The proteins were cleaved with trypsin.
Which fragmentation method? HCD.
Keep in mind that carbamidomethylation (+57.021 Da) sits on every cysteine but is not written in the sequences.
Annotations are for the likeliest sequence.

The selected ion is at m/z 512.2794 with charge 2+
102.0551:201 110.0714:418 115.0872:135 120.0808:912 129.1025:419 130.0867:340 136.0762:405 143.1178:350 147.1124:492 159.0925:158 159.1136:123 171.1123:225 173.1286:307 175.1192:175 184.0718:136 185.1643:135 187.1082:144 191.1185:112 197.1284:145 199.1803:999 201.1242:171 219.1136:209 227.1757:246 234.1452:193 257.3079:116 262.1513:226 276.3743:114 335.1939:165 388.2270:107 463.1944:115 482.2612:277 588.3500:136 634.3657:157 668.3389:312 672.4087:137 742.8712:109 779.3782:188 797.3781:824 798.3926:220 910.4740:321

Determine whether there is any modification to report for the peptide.
No, none.

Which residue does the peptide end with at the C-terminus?
K (lysine).

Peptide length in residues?
Residue count: 8.

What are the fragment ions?
imm E = 102.0551; imm F = 120.0808; y(1)-H2O = 129.1025; y(1)-NH3 = 130.0867; y(1) = 147.1124; imm W = 159.0925; a(2) = 199.1803; b(2) = 227.1757; y(2) = 234.1452; y(3) = 335.1939; internal-EWF = 463.1944; y(4) = 482.2612; y(5) = 668.3389; y(6)-H2O = 779.3782; y(6) = 797.3781; y(7) = 910.4740

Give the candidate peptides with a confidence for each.
#1 IIEWFTSK (confidence 99%)

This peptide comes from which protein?
Ectonucleotide pyrophosphatase/phosphodiesterase family member 5 (ENPP5, Q9UJA9), residues 170 to 177.